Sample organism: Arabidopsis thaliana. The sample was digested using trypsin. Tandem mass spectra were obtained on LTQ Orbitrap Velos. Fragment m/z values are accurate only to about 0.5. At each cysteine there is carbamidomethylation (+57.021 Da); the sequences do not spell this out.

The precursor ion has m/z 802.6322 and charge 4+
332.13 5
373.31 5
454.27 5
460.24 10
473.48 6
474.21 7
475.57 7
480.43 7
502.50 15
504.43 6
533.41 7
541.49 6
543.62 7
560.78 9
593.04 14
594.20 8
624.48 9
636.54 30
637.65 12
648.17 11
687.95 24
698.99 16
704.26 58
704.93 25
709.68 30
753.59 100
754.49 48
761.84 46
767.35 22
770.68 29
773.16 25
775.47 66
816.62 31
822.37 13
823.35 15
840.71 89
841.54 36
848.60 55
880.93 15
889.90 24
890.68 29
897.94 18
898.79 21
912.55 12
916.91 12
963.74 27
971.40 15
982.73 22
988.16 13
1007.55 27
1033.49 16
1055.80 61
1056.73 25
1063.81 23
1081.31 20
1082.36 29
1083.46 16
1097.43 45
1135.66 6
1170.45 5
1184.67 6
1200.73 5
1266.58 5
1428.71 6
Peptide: SRTDM(ox)FNNDPSFVSSPHSTGIPGSMRPLR as its M+1 isotope [near certain, 98%]
Mods: oxidation on M5; Monoisotopic mass: 3205.5033 Da; Matched intensity: 40%; Neutral mass: 3206.500 Da (M+1 peak); Residues whose order the peaks leave open: S1-D4, M5-N7, N8-D9, P10-S11, P16-H17, T19-P22, G23-M25, R26-R29
Assignments:
* 753.59 = y14^2
* 840.71 = y16^2
* 1055.80 = y20^2
* 704.26 = y20^3
* 1097.43 = b9
* 816.62 = y7
* 636.54 = y12^2
* 1082.36 = b20-18^2
* 963.74 = y18^2
* 982.73 = b8 or y27-18^3
* 593.04 = y11^2
* 916.91 = y25^3
* 460.24 = b4
* 560.78 = y16^3
* 1428.71 = b12
* 541.49 = y4
* 1184.67 = y11
* 1170.45 = y22^2